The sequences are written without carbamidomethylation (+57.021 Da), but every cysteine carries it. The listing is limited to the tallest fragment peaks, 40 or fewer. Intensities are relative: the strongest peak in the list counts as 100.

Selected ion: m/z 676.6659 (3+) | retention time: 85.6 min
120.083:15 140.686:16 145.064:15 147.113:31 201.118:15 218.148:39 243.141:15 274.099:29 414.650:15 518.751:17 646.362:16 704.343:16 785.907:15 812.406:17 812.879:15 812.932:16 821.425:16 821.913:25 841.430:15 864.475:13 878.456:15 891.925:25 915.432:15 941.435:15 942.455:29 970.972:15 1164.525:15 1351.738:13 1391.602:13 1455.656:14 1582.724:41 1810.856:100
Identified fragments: 120.083 Imm-F; 147.113 y1; 218.148 y2; 274.099 b3; 646.362 y6; 785.907 y14^2; 812.406 y15-18^2; 821.425 y15^2; 864.475 y8; 942.455 y17^2; 970.972 y18^2; 1164.525 b11; 1582.724 b15; 1810.856 b17
Possible peptides:
  SGELAVQALEQFATVVEAK and a potassium ion in place of a proton (+37.956 Da), position not fixed by the fragments (0.40)

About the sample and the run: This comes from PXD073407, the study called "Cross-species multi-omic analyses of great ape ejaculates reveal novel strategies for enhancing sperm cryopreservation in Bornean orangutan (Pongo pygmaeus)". Species in the dataset: Pan troglodytes and Pongo pygmaeus. Sample details: material: sperm cells. The protease here was trypsin. The data come from Orbitrap Fusion.